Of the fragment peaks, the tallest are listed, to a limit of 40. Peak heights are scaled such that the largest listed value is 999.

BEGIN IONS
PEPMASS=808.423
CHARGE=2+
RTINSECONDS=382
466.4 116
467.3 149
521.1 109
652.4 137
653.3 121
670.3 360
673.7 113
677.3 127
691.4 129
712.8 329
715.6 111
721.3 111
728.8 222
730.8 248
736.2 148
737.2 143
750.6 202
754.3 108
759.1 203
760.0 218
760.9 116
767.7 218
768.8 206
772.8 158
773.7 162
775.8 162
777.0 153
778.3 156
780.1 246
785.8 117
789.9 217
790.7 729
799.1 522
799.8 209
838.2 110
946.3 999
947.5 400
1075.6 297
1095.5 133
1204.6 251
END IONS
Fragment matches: y4 521.1; y6 691.4; y7 778.3; y9 946.3; y10 1075.6; y11 1204.6; y14²⁺ 759.1; b6 670.3; b8 838.2; b11 1095.5; b6-H2O 652.4; p-H2O²⁺ 799.1; y9 iso1 947.5
Candidate sequences:
* VALQEEPASGINM(ox)IK (0.99)
PTMs: oxidation on M13; Calculated mass: 1614.8287 Da; Bonds covered: 7 of 14; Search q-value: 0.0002; Precursor neutral mass: 1614.831 Da; Order taken from the database: A2-Q4, P7-A8, G10-I11, N12-K15

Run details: Sample conditions: run type: standard; material: synthetic tryptic peptide pool. MS2 spectra: CID, acquired on Orbitrap Fusion ETD. Expect fragment mass errors of up to 0.5 m/z. The sample consists of synthetic peptides.